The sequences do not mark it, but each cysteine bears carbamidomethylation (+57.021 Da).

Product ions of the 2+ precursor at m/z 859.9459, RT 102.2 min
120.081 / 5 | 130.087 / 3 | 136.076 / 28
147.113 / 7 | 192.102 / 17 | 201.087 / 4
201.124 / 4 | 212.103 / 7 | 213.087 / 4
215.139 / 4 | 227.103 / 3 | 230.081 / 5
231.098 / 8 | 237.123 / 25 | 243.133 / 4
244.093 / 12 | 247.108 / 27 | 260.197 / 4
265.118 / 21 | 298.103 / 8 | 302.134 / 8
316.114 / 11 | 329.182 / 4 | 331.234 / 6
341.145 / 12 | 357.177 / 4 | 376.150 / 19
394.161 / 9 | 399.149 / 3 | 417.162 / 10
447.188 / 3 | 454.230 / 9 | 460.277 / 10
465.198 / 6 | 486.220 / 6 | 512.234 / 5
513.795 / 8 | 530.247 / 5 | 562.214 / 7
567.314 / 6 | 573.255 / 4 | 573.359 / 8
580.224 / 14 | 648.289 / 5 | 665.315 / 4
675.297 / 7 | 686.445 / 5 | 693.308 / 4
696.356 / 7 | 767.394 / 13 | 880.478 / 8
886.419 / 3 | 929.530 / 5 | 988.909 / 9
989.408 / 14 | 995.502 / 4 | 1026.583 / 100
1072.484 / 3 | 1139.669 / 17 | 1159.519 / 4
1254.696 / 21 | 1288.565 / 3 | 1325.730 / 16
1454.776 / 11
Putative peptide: YTEADLPNELLEAIK
Reliability: almost certain, 99%
Theoretical neutral mass: 1717.8774 Da | Mass error: -0.1 ppm | Share of listed intensity explained: 80% | Bonds covered: 12 of 14 | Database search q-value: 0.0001 | Source protein: Serine/threonine-protein phosphatase (GL50803_0015214, A8B747) | Taxon: Giardia intestinalis | Neutral mass: 1717.877 Da | Stretches of unproven order: Y1-T2, N8-E9
Explained peaks:
130.087 y1-NH3
136.076 Y immonium
147.113 y1
201.087 internal-EA
212.103 internal-PN
213.087 internal-TE-H2O
215.139 internal-EL-CO
231.098 internal-TE
237.123 a2
243.133 internal-EL
244.093 internal-NE
247.108 b2-H2O
260.197 y2
265.118 b2
298.103 internal-EAD-H2O
302.134 internal-TEA
316.114 internal-EAD
331.234 y3
341.145 internal-PNE
357.177 internal-NEL
376.150 b3-H2O
394.161 b3
417.162 internal-TEAD
447.188 b4-H2O
454.230 internal-LPNE
460.277 y4
465.198 b4
513.795 y9++
562.214 b5-H2O
567.314 internal-PNELL
573.359 y5
580.224 b5
665.315 a6
675.297 b6-H2O
686.445 y6
693.308 b6
696.356 internal-PNELLE
929.530 y8
1026.583 y9
1139.669 y10
1254.696 y11
1325.730 y12
1454.776 y13

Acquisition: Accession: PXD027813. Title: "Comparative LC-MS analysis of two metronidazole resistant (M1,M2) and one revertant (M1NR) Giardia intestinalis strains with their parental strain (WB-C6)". The sample was obtained from Giardia lamblia ATCC 50803. Conditions of this sample: material: trophozoite cells; medium: TYI-S-33; strain: WB-C6; genotype: parental, metronidazole sensitive. Peptides were generated by digestion with trypsin. Spectra were recorded on Q Exactive Plus using HCD fragmentation.